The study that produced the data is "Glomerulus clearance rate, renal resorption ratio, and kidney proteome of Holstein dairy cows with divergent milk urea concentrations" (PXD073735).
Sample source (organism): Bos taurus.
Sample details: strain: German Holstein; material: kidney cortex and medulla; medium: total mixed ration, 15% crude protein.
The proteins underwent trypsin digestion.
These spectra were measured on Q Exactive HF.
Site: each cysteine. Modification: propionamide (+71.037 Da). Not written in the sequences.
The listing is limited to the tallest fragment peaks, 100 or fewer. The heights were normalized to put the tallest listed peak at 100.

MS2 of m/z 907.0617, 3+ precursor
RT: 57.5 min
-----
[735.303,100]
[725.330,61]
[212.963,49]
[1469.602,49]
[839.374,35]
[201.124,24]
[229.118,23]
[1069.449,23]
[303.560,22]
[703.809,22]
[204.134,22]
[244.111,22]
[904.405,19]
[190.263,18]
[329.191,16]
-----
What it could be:
#1 EVYEGEVTELTPCETENPM(ox)GGYGK, 90%
Elemental formula: C115H175N27O45S2
Calculated mass: 2718.1677 Da
Share of listed intensity explained: 67%
Backbone bonds with an ion: 6 of 23
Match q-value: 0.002
Taxon: Bos taurus
Neutral mass: 2718.163 Da
Interpreted peaks:
735.303  y13 2+
725.330  y7
1469.602  y13
839.374  y8
201.124  a2
229.118  b2
1069.449  y10
204.134  y2